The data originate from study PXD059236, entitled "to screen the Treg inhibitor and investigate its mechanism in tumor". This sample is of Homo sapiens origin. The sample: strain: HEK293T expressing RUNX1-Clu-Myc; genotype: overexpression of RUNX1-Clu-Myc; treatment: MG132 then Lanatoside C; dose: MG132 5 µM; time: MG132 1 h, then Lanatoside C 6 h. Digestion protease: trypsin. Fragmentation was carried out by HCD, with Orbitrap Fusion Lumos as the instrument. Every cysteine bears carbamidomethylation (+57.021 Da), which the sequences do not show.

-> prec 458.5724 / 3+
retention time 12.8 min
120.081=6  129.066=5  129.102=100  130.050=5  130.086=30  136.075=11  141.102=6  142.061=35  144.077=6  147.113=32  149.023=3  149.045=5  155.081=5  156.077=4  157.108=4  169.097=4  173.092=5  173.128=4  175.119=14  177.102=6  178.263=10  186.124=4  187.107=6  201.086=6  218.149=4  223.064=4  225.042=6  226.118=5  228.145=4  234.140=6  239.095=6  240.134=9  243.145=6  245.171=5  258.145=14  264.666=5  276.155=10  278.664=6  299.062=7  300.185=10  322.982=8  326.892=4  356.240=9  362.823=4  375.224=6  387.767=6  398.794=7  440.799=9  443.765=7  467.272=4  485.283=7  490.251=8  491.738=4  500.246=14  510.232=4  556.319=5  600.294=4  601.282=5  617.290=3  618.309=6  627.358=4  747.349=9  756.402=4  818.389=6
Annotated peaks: y1-H2O (129.102) | y1 (147.113) | y1-NH3 (130.086) | b9^2+ (500.246) | y2-H2O (258.145) | y2 (276.155) | b3 (356.240) | y6 (747.349) | y4 (490.251) | b4 (485.283) | b4-H2O^2+ (234.140) | y3 (375.224) | y5 (618.309) | b4^2+ (243.145) | b5^2+ (278.664) | y7 (818.389) | y5-NH3 (601.282) | b5 (556.319) | b6 (627.358) | y5-H2O (600.294) | b2 (228.145) | b9-NH3^2+ (491.738) | b7 (756.402) | b4-H2O (467.272)
Best match: RAKEAAEQDVEK
Confidence: almost certain
Could also be: nothing close
Monoisotopic mass: 1372.6947 Da
Precursor error: +0.5 ppm
Intensity explained: 53%
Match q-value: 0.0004
Protein: Large ribosomal subunit protein eL13 (RPL13, P26373)
Protein positions: 198-209
Taxon: Homo sapiens